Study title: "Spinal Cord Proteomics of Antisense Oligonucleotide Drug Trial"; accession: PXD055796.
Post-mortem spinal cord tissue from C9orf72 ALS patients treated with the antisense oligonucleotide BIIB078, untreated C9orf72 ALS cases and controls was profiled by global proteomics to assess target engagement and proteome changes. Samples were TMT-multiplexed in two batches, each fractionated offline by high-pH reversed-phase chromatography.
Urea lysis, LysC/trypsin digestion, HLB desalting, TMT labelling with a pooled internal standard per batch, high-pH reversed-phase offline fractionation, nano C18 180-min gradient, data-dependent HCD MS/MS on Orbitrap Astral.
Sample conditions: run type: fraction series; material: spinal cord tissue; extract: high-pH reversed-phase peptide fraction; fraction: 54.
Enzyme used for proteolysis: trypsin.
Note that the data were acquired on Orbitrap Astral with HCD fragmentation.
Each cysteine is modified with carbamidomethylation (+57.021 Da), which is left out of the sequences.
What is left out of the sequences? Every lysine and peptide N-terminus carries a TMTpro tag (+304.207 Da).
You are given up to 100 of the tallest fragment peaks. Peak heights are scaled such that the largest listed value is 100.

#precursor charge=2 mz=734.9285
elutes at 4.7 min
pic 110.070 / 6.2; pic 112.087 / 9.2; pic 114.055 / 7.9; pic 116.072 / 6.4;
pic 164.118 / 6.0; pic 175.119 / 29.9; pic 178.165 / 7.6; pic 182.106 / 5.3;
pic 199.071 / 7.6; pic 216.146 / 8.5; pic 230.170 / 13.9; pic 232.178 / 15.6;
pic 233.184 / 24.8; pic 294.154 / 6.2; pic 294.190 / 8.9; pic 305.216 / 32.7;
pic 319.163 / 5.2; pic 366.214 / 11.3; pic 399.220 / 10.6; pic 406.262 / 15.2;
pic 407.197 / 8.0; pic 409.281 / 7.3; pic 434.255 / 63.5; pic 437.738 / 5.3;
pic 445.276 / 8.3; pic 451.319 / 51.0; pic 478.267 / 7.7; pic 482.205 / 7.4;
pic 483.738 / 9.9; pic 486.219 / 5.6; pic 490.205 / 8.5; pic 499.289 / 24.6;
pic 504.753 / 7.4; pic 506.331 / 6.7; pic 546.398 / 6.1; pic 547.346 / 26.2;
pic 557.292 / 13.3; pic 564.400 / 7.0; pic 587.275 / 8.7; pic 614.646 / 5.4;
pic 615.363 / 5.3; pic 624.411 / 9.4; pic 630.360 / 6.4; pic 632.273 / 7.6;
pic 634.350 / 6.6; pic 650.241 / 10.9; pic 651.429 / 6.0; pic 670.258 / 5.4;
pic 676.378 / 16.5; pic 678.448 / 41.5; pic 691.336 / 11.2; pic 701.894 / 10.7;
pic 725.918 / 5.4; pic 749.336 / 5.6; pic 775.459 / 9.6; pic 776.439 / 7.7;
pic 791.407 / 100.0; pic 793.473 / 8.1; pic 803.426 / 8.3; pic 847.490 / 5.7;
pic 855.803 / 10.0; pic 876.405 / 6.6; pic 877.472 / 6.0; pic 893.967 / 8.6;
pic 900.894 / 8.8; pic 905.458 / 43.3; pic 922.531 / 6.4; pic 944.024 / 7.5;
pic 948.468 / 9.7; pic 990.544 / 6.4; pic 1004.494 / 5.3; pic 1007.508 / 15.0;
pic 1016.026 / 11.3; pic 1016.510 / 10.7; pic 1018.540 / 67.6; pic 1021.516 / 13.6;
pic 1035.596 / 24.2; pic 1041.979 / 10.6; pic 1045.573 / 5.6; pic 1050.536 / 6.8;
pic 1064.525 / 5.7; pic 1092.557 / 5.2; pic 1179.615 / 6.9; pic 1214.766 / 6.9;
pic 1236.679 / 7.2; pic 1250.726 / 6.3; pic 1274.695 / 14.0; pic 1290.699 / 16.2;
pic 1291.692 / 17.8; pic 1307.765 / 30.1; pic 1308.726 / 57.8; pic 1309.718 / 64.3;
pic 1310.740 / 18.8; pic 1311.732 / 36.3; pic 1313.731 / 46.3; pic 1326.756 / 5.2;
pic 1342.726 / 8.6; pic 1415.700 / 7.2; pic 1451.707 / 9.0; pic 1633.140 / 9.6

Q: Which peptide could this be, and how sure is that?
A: ELEDNLK
Confidence: 98%

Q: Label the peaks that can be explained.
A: {"whole tag": 305.216, "a1": 406.262, "b1": 434.255, "y1": 451.319, "b2": 547.346, "y2": 564.400, "b3": 676.378, "y3": 678.448, "prec-H2O^2": 725.918, "y4-H2O": 775.459, "y4-NH3": 776.439, "b4": 791.407, "y4": 793.473, "b5": 905.458, "y5": 922.531, "a6": 990.544, "b6": 1018.540, "y6": 1035.596}